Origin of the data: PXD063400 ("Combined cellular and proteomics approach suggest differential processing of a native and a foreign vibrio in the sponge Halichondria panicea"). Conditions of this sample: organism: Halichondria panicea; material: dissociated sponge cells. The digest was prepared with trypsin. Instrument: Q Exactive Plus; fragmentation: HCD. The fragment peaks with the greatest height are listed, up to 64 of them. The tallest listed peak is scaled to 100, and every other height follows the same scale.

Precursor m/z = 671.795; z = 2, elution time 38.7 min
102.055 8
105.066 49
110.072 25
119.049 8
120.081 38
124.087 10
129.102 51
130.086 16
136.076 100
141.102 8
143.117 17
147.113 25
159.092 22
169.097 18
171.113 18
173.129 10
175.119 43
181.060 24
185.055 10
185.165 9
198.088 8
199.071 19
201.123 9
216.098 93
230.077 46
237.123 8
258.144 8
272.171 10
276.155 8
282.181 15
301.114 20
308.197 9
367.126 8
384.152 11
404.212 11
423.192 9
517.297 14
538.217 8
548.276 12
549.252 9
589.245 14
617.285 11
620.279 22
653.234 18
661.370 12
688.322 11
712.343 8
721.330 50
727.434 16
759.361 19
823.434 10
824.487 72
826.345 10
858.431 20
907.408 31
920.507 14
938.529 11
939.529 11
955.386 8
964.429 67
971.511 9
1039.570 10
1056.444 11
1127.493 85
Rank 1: SQYGWTANMER
Chance of being right: 99%
Modifications: none
Elemental formula: C57H83N17O19S
Calculated monoisotopic mass: 1341.5772 Da
Intensity explained: 39%
Bonds covered: 6 of 10
Annotated peaks:
102.055 8 imm E
105.066 49 ?
110.072 25 ?
119.049 8 ?
120.081 38 ?
124.087 10 ?
129.102 51 ?
130.086 16 ?
136.076 100 imm Y
141.102 8 ?
143.117 17 ?
147.113 25 ?
159.092 22 imm W
169.097 18 ?
171.113 18 ?
173.129 10 ?
175.119 43 y1+
181.060 24 ?
185.055 10 ?
185.165 9 ?
198.088 8 b2-H2O+
199.071 19 b2-NH3+
201.123 9 ?
216.098 93 b2+
230.077 46 ?
237.123 8 ?
258.144 8 ?
272.171 10 ?
276.155 8 ?
282.181 15 ?
301.114 20 ?
308.197 9 ?
367.126 8 ?
384.152 11 ?
404.212 11 ?
423.192 9 ?
517.297 14 ?
538.217 8 ?
548.276 12 ?
549.252 9 ?
589.245 14 ?
617.285 11 ?
620.279 22 y5+
653.234 18 ?
661.370 12 ?
688.322 11 ?
712.343 8 ?
721.330 50 y6+
727.434 16 ?
759.361 19 ?
823.434 10 ?
824.487 72 ?
826.345 10 ?
858.431 20 ?
907.408 31 y7+
920.507 14 ?
938.529 11 ?
939.529 11 ?
955.386 8 ?
964.429 67 y8+
971.511 9 ?
1039.570 10 ?
1056.444 11 ?
1127.493 85 y9+